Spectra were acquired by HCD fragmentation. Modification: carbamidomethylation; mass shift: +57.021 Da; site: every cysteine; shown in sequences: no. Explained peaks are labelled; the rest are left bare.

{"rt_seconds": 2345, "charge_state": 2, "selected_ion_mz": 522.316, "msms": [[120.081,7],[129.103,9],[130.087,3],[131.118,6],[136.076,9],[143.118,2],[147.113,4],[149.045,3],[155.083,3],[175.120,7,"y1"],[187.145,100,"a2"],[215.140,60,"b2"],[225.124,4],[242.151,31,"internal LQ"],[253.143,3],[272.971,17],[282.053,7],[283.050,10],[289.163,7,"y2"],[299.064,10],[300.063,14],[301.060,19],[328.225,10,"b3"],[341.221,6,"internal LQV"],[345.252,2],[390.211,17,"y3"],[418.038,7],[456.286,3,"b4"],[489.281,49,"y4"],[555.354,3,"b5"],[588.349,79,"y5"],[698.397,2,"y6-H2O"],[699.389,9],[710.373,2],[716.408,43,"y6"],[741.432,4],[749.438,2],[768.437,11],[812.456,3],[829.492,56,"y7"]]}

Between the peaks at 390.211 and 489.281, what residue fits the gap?
The interval measures 99.070 and matches valine (V), residue mass 99.068.

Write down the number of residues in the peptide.
The peptide has 9 residues.

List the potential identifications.
TILQVVTNR
ID confidence: 0.99

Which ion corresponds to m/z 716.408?
m/z 716.408 = y6; the last 6 residues (QVVTNR), charge 1+.